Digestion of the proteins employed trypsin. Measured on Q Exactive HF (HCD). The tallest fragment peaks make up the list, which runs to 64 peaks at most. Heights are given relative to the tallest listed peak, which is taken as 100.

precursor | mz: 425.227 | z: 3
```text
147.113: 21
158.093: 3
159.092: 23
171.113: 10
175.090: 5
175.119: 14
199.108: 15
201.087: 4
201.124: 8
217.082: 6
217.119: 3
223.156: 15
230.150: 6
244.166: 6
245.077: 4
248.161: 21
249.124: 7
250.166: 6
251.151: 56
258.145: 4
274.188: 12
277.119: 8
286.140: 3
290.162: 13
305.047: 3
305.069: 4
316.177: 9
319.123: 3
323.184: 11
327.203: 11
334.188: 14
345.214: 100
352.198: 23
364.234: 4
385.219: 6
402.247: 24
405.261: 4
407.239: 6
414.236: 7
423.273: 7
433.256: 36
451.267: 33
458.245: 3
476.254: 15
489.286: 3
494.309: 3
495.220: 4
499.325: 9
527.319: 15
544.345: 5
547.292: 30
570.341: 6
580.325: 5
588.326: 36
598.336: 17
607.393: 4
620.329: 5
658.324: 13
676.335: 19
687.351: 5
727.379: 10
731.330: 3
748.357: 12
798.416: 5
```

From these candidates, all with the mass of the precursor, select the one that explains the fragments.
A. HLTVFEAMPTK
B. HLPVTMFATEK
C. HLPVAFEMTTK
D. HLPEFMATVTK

Answer: A
Matched b and y ions per candidate: 12 for A, 2 for B, 3 for C and 3 for D.

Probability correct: 99%
Fragment assignments:
- 345.214: y3
- 251.151: b2
- 433.256: b4-H2O
- 451.267: b4
- 547.292: y5
- 352.198: b3
- 147.113: y1
- 248.161: y2
- 676.335: y6
- 598.336: b5
- 476.254: y4
- 199.108: internal PT
- 223.156: a2
- 334.188: b3-H2O
- 658.324: y6-H2O
- 327.203: y3-H2O
- 727.379: b6
- 171.113: internal PT-CO
- 201.124: internal TV
- 277.119: internal FE
- 249.124: internal FE-CO
- 423.273: a4
- 230.150: y2-H2O
- 570.341: a5
- 580.325: b5-H2O
- 798.416: b7
- 201.087: internal EA
- 458.245: y4-H2O